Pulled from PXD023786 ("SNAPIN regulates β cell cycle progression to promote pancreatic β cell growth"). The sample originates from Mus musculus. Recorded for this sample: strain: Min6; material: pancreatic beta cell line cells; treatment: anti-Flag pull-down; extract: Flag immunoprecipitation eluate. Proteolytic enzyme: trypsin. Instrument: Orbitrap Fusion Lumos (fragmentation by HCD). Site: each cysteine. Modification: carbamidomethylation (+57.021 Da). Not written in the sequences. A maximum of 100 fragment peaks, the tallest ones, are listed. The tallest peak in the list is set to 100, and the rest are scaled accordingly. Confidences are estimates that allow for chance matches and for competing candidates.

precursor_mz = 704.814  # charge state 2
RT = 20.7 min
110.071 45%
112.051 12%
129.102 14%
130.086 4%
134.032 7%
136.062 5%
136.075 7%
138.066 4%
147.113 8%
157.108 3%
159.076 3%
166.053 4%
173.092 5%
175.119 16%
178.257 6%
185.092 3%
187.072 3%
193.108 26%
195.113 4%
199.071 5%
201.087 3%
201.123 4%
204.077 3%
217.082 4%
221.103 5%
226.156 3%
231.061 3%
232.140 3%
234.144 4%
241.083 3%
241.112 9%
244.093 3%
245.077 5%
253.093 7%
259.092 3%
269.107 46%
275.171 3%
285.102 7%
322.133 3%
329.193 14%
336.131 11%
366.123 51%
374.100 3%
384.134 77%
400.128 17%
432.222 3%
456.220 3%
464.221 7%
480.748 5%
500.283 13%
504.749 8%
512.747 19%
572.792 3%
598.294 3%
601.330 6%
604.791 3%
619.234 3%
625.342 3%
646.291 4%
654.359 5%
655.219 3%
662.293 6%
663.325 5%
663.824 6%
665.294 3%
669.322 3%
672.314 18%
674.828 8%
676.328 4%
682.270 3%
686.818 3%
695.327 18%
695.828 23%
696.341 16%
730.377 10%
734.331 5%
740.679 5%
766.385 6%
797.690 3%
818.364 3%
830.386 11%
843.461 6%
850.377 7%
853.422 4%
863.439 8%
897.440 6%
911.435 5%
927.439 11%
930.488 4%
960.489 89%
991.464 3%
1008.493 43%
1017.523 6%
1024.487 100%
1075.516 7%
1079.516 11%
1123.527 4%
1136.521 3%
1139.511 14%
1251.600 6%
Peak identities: 147.113 = y1 +K, 275.171 = y2 +Q, 500.283 = y4 +PQ, 601.330 = y5 +T, 730.377 = y6 +E, 843.461 = y7 +I, 930.488 = y8 +S, 1017.523 = y9 +S, 245.077 = b2 +ED, 129.102 = y1-H2O, 130.086 = y1-NH3, 374.100 = b3-H2O, 217.082 = a2
Peptide call: EDM[Oxidation]SSIETPQQK (0.90)
PTMs: oxidation on M3
Molecular formula: C56H93N15O25S
Explained intensity: 8%
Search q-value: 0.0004
Protein: Little elongation complex subunit 2 (Ice2, Q3UZ18)
Precursor neutral mass: 1407.613 Da
Looks chimeric with: HMDPPPAPM[Oxidation]QDR, charge 2, m/z 704.31; its peaks: 175.119 = y1, 269.107 = b2, 384.134 = b3, 662.293 = y5, 830.386 = y7, 927.439 = y8, 1024.487 = y9, 1139.511 = y10